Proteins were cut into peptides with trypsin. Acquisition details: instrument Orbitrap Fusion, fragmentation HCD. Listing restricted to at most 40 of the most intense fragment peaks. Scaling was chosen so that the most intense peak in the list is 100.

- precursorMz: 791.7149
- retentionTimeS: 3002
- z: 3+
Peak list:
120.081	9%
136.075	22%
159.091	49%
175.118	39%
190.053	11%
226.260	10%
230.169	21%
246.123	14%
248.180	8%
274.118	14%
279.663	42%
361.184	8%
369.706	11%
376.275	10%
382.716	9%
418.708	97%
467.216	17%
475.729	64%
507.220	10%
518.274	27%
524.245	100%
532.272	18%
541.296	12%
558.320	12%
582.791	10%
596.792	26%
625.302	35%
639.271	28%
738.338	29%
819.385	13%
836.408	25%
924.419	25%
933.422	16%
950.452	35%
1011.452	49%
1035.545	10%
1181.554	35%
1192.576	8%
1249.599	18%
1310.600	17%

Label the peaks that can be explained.
175.118 = y1 | 361.184 = y3 | 524.245 = y4 | 639.271 = y5 | 738.338 = y6 | 924.419 = y7 | 1011.452 = y8 | 1181.554 = y10 | 1310.600 = y11 | 558.320 = b3 | 279.663 = b3++ | 836.408 = b5 | 418.708 = b5++ | 950.452 = b6 | 475.729 = b6++ | 532.272 = b7++ | 1192.576 = b8 | 596.792 = b8++ | 1249.599 = b9 | 625.302 = b9++ | 507.220 = y4-NH3 | 541.296 = b3-NH3 | 819.385 = b5-NH3 | 933.422 = b6-NH3 | 467.216 = b6-NH3++ | 246.123 = int SW-CO | 274.118 = int SW | 136.075 = imm. Y | 159.091 = imm. W | 230.169 = whole tag

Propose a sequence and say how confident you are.
[+229.1629]-RGDYDNLEGLSWVDYGER (secure)

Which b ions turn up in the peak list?
b3, b5, b6, b7, b8 and b9.